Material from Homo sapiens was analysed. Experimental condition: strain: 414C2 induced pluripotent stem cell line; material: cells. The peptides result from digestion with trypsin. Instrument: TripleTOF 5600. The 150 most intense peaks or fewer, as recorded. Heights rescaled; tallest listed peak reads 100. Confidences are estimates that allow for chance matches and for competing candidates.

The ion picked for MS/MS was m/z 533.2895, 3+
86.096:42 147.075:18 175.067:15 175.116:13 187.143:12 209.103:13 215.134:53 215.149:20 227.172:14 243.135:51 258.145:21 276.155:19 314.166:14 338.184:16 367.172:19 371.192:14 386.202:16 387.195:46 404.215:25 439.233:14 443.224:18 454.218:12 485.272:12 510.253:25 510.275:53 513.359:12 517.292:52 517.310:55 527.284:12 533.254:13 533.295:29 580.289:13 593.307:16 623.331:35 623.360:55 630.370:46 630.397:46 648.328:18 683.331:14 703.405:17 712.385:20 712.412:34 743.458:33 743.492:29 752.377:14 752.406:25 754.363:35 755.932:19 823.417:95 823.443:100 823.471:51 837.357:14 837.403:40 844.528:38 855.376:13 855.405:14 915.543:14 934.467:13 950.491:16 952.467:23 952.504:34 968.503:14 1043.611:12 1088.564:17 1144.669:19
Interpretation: SSAAHTQATLLLQEK
Reliability: 99%
Modifications: none
Chemical formula: C68H116N20O24
Calculated monoisotopic mass: 1596.8471 Da
Error: -0.3 ppm
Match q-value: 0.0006
Organism: Homo sapiens
Order not shown by the fragments: A3-H5, E14-K15
Explained peaks: 86.096 is Imm-L/I, 147.075 is a2, 258.145 is y2-H2O, 276.155 is y2, 367.172 is int(HTQ), 371.192 is int(LQE), 386.202 is y3-H2O, 387.195 is y3-NH3, 404.215 is y3, 517.292 is y4, 527.284 is p-H2O+++, 630.370 is y5, 703.405 is y13-H2O++, 712.412 is y13++, 743.458 is y6, 754.363 is b8, 837.403 is b9-H2O, 844.528 is y7, 855.405 is b9, 915.543 is y8, 1043.611 is y9, 1144.669 is y10